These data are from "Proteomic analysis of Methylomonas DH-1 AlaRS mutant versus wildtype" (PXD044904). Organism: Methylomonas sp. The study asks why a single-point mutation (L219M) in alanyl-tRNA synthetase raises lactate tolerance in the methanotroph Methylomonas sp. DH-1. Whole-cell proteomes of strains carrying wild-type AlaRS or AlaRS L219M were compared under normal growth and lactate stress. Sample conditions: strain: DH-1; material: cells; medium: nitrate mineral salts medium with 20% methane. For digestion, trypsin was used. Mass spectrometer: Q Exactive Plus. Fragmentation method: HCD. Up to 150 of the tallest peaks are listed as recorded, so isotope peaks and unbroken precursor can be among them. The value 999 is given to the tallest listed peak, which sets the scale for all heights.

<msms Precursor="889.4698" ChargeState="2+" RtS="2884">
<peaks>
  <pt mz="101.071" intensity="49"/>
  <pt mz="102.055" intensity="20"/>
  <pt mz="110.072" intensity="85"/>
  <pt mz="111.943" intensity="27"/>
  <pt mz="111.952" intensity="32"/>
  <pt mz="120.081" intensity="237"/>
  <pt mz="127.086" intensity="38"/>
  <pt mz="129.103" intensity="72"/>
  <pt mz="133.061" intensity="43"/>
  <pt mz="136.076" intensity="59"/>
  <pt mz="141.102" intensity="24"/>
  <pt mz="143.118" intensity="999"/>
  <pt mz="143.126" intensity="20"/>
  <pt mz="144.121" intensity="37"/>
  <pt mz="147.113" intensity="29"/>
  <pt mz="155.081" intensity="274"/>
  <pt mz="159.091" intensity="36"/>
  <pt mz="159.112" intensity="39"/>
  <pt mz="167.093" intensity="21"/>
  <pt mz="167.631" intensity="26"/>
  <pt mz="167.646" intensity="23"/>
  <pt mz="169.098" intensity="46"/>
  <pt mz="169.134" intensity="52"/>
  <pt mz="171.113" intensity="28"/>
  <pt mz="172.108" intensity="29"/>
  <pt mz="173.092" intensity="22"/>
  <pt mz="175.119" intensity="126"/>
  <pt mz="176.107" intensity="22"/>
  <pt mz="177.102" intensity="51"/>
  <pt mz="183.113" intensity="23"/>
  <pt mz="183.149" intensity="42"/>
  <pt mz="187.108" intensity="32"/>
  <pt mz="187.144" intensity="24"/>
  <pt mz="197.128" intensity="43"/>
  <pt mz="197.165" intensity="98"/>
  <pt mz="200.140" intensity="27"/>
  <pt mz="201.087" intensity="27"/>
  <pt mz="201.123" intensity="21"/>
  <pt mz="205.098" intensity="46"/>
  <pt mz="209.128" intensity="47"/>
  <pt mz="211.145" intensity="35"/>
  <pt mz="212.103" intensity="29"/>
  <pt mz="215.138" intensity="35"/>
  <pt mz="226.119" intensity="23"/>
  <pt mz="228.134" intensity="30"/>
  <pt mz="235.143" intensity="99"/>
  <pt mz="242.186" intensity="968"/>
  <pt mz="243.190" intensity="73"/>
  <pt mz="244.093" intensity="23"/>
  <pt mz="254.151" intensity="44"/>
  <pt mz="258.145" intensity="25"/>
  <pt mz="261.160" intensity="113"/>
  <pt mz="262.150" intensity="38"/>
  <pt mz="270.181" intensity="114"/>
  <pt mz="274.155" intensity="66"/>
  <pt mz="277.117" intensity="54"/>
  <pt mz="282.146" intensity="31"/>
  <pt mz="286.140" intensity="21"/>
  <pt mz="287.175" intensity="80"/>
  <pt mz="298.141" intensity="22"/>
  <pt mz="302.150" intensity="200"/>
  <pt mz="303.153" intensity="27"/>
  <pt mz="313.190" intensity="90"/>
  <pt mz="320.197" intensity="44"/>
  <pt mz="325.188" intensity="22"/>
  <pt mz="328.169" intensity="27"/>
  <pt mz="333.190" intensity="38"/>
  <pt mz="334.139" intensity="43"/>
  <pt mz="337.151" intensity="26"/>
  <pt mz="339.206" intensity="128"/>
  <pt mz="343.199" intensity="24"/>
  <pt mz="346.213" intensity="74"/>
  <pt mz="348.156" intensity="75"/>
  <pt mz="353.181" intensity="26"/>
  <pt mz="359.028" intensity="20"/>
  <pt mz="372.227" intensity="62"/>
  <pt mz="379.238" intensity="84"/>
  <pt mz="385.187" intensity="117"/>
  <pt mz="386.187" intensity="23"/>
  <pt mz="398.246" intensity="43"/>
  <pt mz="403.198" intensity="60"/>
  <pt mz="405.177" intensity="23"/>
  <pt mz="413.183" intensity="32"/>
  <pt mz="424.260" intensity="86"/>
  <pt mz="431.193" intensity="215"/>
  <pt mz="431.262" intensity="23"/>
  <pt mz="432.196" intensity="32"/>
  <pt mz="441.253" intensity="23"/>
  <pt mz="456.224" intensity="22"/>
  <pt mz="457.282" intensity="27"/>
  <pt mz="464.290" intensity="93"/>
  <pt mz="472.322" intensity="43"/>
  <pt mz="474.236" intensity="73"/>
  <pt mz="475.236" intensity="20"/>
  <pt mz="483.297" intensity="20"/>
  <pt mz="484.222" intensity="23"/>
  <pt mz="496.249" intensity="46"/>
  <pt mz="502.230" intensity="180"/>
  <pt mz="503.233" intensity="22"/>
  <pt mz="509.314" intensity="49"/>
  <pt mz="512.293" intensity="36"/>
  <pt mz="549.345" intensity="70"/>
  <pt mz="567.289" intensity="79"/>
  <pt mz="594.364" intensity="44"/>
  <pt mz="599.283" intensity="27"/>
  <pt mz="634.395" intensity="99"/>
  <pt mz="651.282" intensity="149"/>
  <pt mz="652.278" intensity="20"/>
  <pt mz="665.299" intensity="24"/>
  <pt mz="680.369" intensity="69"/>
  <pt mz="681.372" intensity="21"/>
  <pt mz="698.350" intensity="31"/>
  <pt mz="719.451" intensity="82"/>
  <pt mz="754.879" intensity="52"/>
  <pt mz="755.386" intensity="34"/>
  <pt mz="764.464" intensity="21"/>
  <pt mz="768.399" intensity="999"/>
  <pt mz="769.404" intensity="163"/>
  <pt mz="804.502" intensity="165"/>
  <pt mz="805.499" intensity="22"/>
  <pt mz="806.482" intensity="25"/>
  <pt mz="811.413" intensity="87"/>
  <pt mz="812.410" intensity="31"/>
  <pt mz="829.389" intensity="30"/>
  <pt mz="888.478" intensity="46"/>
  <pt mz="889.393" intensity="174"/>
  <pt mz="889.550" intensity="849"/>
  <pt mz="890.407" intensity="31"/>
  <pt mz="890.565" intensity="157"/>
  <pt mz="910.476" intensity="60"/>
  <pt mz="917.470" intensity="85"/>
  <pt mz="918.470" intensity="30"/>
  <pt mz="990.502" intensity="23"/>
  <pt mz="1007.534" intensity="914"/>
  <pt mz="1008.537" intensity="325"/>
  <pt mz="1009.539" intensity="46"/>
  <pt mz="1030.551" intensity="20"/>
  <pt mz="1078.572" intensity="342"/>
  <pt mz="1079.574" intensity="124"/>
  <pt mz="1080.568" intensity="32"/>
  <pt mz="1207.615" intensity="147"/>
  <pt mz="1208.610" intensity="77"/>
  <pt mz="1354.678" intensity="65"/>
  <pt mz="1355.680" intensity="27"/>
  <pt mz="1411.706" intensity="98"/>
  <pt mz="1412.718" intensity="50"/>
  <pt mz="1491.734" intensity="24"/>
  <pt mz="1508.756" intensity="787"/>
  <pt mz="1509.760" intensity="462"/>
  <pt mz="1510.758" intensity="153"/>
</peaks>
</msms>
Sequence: [Carbamidomethyl]-LVPGFEAPVMLAYSAR
Estimated confidence: 0.90
Theoretical neutral mass: 1776.9233 Da
Mass error: +1.0 ppm
Bond coverage: 14 of 15
Measured neutral mass: 1776.925 Da
Ion assignments:
m/z 102.055: imm. E
m/z 120.081: imm. F
m/z 127.086: internal PG-CO
m/z 136.076: imm. Y
m/z 141.102: internal AP-CO
m/z 143.118: a(1)
m/z 144.121: a(1) iso1
m/z 155.081: internal PG
m/z 169.098: internal AP
m/z 169.134: internal VP-CO
m/z 171.113: b(1)
m/z 173.092: internal EA-CO
m/z 175.119: y(1)
m/z 177.102: internal GF-CO
m/z 197.128: internal VP
m/z 201.087: internal EA
m/z 205.098: internal GF
m/z 242.186: a(2)
m/z 243.190: a(2) iso1
m/z 254.151: internal VPG
m/z 270.181: b(2)
m/z 277.117: internal FE
m/z 298.141: internal EAP
m/z 302.150: internal PGF
m/z 303.153: internal PGF iso1
m/z 328.169: internal PVM
m/z 333.190: y(3)
m/z 334.139: internal GFE
m/z 348.156: internal FEA
m/z 405.177: internal GFEA
m/z 424.260: b(4)
m/z 431.193: internal PGFE
m/z 432.196: internal PGFE iso1
m/z 441.253: internal PVML
m/z 496.249: y(4)
m/z 502.230: internal PGFEA
m/z 503.233: internal PGFEA iso1
m/z 512.293: internal PVMLA
m/z 567.289: y(5)
m/z 599.283: internal PGFEAP
m/z 680.369: y(6)
m/z 681.372: y(6) iso1
m/z 754.879: y(14)++
m/z 755.386: y(14)++ iso1
m/z 811.413: y(7)
m/z 812.410: y(7) iso1
m/z 910.476: y(8)
m/z 990.502: y(9)-NH3
m/z 1007.534: y(9)
m/z 1008.537: y(9) iso1
m/z 1009.539: y(9) iso2
m/z 1078.572: y(10)
m/z 1079.574: y(10) iso1
m/z 1080.568: y(10) iso2
m/z 1207.615: y(11)
m/z 1208.610: y(11) iso1
m/z 1354.678: y(12)
m/z 1355.680: y(12) iso1
m/z 1411.706: y(13)
m/z 1412.718: y(13) iso1
m/z 1491.734: y(14)-NH3
m/z 1508.756: y(14)
m/z 1509.760: y(14) iso1
m/z 1510.758: y(14) iso2